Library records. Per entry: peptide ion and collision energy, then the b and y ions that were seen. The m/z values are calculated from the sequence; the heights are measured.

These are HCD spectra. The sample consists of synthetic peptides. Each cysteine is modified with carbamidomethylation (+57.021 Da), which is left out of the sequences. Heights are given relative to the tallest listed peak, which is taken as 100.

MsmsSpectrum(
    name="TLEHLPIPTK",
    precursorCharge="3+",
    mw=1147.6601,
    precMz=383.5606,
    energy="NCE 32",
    ms2={147.113: (21, "y1"), 173.110: (5, "y3(2+)"), 215.139: (7, "b2"), 241.124: (3, "b4(2+)"), 248.160: (25, "y2"), 278.179: (3, "y5(2+)"), 297.666: (1, "b5(2+)"), 345.213: (100, "y3"), 403.250: (6, "y7(2+)"), 458.297: (5, "y4"), 467.771: (1, "y8(2+)"), 481.241: (17, "b4"), 524.313: (2, "y9(2+)"), 555.350: (22, "y5"), 594.325: (17, "b5"), 668.434: (8, "y6"), 691.377: (3, "b6"), 804.461: (1, "b7"), 805.493: (2, "y7")}
)

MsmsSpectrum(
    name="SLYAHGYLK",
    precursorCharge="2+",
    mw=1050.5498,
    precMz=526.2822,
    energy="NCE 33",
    ms2={147.113: (38, "y1"), 201.123: (42, "b2"), 260.197: (14, "y2"), 309.174: (19, "y5(2+)"), 344.692: (11, "y6(2+)"), 364.187: (11, "b3"), 423.260: (10, "y3"), 426.224: (39, "y7(2+)"), 435.224: (2, "b4"), 480.282: (49, "y4"), 482.766: (8, "y8(2+)"), 572.283: (5, "b5"), 617.341: (61, "y5"), 629.304: (14, "b6"), 688.378: (74, "y6"), 792.367: (19, "b7"), 851.441: (100, "y7"), 905.452: (5, "b8"), 964.525: (3, "y8")}
)

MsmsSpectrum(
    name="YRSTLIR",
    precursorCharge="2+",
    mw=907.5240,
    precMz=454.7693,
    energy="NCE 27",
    ms2={175.119: (100, "y1"), 288.203: (4, "y2"), 311.171: (2, "b5(2+)"), 320.172: (16, "b2"), 367.713: (1, "b6(2+)"), 373.238: (9, "y6(2+)"), 401.287: (4, "y3"), 407.204: (3, "b3"), 502.335: (11, "y4"), 508.251: (7, "b4"), 589.367: (77, "y5"), 621.336: (54, "b5"), 734.420: (75, "b6")}
)

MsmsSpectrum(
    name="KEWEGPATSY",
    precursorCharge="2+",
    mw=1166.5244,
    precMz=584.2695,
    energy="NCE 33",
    ms2={182.081: (100, "y1"), 258.145: (7, "b2"), 269.113: (79, "y2"), 364.174: (5, "b6(2+)"), 370.161: (6, "y3"), 444.224: (11, "b3"), 450.217: (6, "b8(2+)"), 538.251: (6, "y5"), 573.267: (13, "b4"), 595.272: (6, "y6"), 630.288: (28, "b5"), 727.341: (4, "b6"), 798.378: (32, "b7"), 899.426: (25, "b8"), 986.458: (14, "b9")}
)

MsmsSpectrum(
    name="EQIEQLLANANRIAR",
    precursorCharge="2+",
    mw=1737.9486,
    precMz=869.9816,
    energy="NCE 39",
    ms2={175.119: (40, "y1"), 246.156: (9, "y2"), 258.108: (100, "b2"), 359.240: (10, "y3"), 371.193: (38, "b3"), 443.254: (2, "y8(2+)"), 499.796: (4, "y9(2+)"), 500.235: (8, "b4"), 515.341: (3, "y4"), 556.338: (4, "y10(2+)"), 620.368: (16, "y11(2+)"), 628.294: (5, "b5"), 629.384: (1, "y5"), 684.889: (4, "y12(2+)"), 700.421: (3, "y6"), 741.431: (6, "y13(2+)"), 805.460: (5, "y14(2+)"), 814.464: (4, "y7"), 885.501: (7, "y8"), 998.585: (6, "y9"), 1111.669: (4, "y10"), 1239.728: (3, "y11"), 1368.771: (3, "y12"), 1380.723: (2, "b12"), 1481.855: (1, "y13"), 1564.844: (2, "b14")}
)

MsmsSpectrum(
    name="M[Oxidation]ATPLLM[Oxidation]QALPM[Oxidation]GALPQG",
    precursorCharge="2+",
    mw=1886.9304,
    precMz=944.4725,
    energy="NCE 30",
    ms2={204.098: (9, "y2"), 219.080: (7, "b2"), 301.151: (100, "y3"), 320.127: (4, "b3"), 414.235: (7, "y4"), 530.264: (3, "b5"), 643.348: (4, "b6"), 786.381: (20, "y8"), 790.384: (3, "b7"), 899.466: (1, "y9"), 918.442: (3, "b8"), 989.479: (9, "b9"), 1102.563: (18, "b10"), 1474.710: (2, "b14"), 1587.794: (1, "b15")}
)

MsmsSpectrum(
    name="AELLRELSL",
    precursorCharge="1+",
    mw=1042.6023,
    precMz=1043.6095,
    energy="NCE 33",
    ms2={201.087: (42, "b2"), 314.171: (69, "b3"), 427.255: (19, "b4"), 583.356: (56, "b5"), 617.362: (19, "y5"), 712.399: (33, "b6"), 730.446: (22, "y6"), 825.483: (17, "b7"), 843.530: (100, "y7"), 912.515: (19, "b8")}
)

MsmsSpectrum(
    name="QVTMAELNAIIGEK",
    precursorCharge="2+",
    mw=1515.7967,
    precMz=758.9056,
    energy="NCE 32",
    ms2={147.113: (22, "y1"), 228.134: (83, "b2"), 276.155: (7, "y2"), 329.182: (80, "b3"), 333.177: (73, "y3"), 446.261: (80, "y4"), 529.298: (3, "y10(2+)"), 531.260: (4, "b5"), 559.345: (30, "y5"), 630.382: (26, "y6"), 645.342: (2, "y12(2+)"), 660.302: (7, "b6"), 744.425: (53, "y7"), 773.386: (2, "b7"), 857.509: (57, "y8"), 986.552: (79, "y9"), 1057.589: (93, "y10"), 1071.550: (12, "b10"), 1188.629: (81, "y11"), 1289.677: (100, "y12"), 1388.745: (3, "y13")}
)